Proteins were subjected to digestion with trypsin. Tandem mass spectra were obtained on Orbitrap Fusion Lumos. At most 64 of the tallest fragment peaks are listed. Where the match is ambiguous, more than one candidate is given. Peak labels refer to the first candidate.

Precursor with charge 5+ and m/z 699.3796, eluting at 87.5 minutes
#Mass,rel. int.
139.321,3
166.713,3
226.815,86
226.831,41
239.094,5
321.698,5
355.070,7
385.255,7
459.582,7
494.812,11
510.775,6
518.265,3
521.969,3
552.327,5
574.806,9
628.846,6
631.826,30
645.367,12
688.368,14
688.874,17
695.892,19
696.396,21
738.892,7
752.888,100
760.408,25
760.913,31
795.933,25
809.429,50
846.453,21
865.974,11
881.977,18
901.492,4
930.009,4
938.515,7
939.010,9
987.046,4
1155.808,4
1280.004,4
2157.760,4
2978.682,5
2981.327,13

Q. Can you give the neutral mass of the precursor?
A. Neutral mass: 3491.862 Da; formula: (m/z − 1.00728) × 5.

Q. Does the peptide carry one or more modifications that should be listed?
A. Yes, record a TMTpro tag on the N-terminus and a TMTpro tag on K22.

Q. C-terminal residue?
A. Arginine [R].

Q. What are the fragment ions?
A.
385.255: y3
494.812: y6^2
510.775: b6^2
552.327: y7^2
574.806: b7^2
631.826: b8^2
645.367: y8^2
688.368: b9^2
688.874: b9^2 M+1
695.892: y9^2
696.396: y9^2 M+1
752.888: b10^2
760.408: y10^2
760.913: y10^2 M+1
795.933: y11^2
809.429: b11^2
846.453: y12^2
865.974: b12^2
881.977: y13^2
901.492: b13^2
930.009: y14-NH3^2
938.515: y14^2
939.010: y14^2 M+1

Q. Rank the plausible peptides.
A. [TMTpro]-IADRMEQNLELLATAETWDNGK[TMTpro]PIR, probability 99%

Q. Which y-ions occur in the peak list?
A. y3, y6, y7, y8, y9, y10, y11, y12, y13 and y14.

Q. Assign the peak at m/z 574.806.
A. m/z 574.806 corresponds to b7^2, i.e. the first 7 residues (IADRMEQ), charge 2+.

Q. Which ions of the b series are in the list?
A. b6, b7, b8, b9, b10, b11, b12 and b13.